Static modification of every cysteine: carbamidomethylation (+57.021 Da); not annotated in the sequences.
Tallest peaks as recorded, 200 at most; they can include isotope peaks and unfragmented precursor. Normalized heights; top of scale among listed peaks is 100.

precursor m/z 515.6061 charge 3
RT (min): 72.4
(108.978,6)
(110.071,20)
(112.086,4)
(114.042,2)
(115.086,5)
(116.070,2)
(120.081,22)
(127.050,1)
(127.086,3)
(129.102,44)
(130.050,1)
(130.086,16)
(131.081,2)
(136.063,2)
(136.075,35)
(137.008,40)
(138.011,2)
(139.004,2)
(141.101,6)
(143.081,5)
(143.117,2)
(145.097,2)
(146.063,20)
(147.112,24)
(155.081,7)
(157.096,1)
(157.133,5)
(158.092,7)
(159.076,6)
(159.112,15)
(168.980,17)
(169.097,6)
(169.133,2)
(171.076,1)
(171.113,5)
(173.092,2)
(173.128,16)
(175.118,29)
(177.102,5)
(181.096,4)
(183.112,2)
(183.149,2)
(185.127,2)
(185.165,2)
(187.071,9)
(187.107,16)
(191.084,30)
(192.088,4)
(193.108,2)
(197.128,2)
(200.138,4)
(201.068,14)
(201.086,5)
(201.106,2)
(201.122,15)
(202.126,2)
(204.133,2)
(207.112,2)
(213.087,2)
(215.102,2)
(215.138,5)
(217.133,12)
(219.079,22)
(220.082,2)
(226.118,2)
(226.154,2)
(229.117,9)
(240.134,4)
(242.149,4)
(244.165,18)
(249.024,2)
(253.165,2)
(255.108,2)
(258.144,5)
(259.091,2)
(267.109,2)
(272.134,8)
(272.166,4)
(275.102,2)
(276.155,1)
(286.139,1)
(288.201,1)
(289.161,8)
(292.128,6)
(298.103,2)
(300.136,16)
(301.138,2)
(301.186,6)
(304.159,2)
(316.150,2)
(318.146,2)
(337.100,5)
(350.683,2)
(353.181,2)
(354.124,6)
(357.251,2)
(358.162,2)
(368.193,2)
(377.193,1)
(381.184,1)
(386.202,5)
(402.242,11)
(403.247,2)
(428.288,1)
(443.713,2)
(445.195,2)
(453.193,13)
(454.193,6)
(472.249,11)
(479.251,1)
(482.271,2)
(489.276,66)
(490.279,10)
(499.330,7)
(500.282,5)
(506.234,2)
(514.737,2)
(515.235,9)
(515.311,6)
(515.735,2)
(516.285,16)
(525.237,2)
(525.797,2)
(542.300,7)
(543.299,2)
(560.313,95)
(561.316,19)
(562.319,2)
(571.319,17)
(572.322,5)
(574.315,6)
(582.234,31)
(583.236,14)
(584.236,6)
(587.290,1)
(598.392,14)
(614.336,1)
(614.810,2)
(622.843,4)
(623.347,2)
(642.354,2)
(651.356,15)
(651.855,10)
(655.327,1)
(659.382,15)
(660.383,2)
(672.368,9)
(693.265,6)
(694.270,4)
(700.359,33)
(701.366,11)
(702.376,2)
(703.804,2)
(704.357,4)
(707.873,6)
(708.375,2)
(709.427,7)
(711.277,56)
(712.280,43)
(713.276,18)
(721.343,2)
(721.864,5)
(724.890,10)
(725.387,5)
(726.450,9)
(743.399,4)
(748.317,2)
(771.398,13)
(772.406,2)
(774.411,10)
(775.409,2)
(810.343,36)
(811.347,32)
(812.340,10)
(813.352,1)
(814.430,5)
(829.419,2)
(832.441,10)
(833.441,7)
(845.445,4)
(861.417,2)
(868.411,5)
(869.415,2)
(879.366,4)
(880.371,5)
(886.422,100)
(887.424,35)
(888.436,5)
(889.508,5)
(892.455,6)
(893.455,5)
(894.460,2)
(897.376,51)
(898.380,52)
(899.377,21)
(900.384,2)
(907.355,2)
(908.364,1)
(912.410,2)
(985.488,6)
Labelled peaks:
112.086: R-NH3 immonium
127.086: b2-NH3++
158.092: y1-NH3
175.118: y1
240.134: internal-VAS-H2O
253.165: b2-NH3
258.144: internal-VAS
272.134: y2-NH3
286.139: internal-ADV
289.161: y2
350.683: b6++
377.193: b7-H2O++
386.202: b7++
402.242: y3
403.247: y3 M+1
443.713: b8++
472.249: y4-NH3
482.271: b4-H2O
489.276: y4
490.279: y4 M+1
500.282: b4
542.300: y5-H2O
543.299: y5-H2O M+1
560.313: y5
561.316: y5 M+1
562.319: y5 M+2
571.319: b5
572.322: b5 M+1
642.354: y6-NH3
659.382: y6
660.383: y6 M+1
672.368: a6
700.359: b6
701.366: b6 M+1
702.376: b6 M+2
743.399: a7
771.398: b7
772.406: b7 M+1
774.411: y7
775.409: y7 M+1
845.445: y8
868.411: b8-H2O
869.415: b8-H2O M+1
886.422: b8
887.424: b8 M+1
985.488: b9
Best match: LRETAEADVASLNR (confidence 99%)
PTMs: none | Matched intensity: 32% | Backbone bonds with an ion: 10 of 13 | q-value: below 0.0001 | Order taken from the database: L1-T4
Probably co-isolated: AAYQVAALPK, 2+, precursor 516.30. Ions: b2 143.081, y1 147.112, y2 244.165, y3 357.251, y4 428.288, y6 598.392, y7 726.450, y8 889.508

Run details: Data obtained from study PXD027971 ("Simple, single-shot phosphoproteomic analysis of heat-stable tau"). Species listed for the study: Macaca mulatta and Rattus norvegicus. Sample details: material: dorsolateral prefrontal cortex; time: 15.5 years of age; age group: young; extract: heat-stable fraction, total lysate (unenriched). Enzyme used for proteolysis: trypsin. For these measurements the instrument was Q Exactive.